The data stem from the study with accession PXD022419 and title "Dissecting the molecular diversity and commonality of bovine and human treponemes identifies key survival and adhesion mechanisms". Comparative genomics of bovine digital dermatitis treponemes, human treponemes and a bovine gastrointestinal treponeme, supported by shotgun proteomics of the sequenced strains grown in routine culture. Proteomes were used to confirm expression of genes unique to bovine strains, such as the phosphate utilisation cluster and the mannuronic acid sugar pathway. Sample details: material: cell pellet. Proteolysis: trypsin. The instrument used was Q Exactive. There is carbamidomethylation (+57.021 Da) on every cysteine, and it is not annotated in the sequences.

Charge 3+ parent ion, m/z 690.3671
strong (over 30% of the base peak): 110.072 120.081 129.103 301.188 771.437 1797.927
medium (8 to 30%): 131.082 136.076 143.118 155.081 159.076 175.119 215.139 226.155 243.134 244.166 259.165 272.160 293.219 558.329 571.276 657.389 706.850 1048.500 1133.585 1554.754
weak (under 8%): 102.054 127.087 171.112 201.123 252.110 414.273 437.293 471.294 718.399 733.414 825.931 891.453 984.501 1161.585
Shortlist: {"TGIFTDREQLHNVSGLGPK": "almost certain"}
PTMs: none | Intensity explained: 78% | Bond coverage: 13 of 18 | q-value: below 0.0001 | Observed mass: 2068.079 Da
Fragment matches: 102.054 (immonium E), 110.072 (immonium H), 120.081 (immonium F), 127.087 (internal GP-28), 129.103 (y1-18), 131.082 (a2), 143.118 (internal GI-28), 155.081 (internal GP), 159.076 (b2), 171.112 (internal GI), 226.155 (y2-18), 244.166 (y2), 252.110 (internal HN), 272.160 (b3), 301.188 (y3), 414.273 (y4), 471.294 (y5), 558.329 (y6), 657.389 (y7), 706.850 (b12^2+), 771.437 (y8), 825.931 (y15^2+), 891.453 (y9-17), 984.501 (y18^2+), 1048.500 (b9), 1161.585 (b10), 1797.927 (y16)